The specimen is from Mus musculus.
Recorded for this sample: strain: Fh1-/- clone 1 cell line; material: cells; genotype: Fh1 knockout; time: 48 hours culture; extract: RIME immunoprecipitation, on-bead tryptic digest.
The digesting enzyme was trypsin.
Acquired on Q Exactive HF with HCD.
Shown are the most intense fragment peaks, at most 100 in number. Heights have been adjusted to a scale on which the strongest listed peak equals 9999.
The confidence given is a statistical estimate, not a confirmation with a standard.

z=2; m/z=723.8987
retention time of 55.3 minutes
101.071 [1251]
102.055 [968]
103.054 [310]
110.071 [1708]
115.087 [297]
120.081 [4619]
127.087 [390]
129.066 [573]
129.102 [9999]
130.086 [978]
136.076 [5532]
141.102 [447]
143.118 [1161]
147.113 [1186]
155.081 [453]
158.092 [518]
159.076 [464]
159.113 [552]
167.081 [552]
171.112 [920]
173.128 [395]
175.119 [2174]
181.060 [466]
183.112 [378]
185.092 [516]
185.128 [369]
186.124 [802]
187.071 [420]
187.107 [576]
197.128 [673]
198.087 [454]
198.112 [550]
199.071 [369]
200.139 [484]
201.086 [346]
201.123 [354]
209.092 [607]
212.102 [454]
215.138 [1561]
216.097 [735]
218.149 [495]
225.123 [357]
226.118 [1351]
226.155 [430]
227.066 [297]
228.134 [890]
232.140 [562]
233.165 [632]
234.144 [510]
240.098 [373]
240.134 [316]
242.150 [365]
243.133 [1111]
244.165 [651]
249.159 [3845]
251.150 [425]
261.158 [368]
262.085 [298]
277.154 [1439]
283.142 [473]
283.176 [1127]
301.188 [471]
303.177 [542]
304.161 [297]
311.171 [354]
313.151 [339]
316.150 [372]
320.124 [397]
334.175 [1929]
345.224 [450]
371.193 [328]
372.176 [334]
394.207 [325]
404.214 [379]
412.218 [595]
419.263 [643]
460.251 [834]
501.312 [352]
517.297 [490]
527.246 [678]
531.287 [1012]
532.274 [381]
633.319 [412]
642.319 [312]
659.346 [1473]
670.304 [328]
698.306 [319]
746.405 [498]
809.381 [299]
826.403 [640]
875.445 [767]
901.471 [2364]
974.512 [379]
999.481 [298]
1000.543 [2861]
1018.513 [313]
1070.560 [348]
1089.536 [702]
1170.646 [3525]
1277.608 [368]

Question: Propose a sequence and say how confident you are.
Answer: YIGIVK[+114.0317]QAGLDR
Conf.: good

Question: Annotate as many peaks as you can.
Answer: Imm-Q = 101.071; Imm-Y = 136.076; y1-NH3 = 158.092; y1 = 175.119; int AGL = 242.150; a2 = 249.159; b2 = 277.154; b3 = 334.175; y4 = 460.251; y5 = 531.287; y6-NH3 = 642.319; y6 = 659.346; y7 = 901.471; y8 = 1000.543; y10 = 1170.646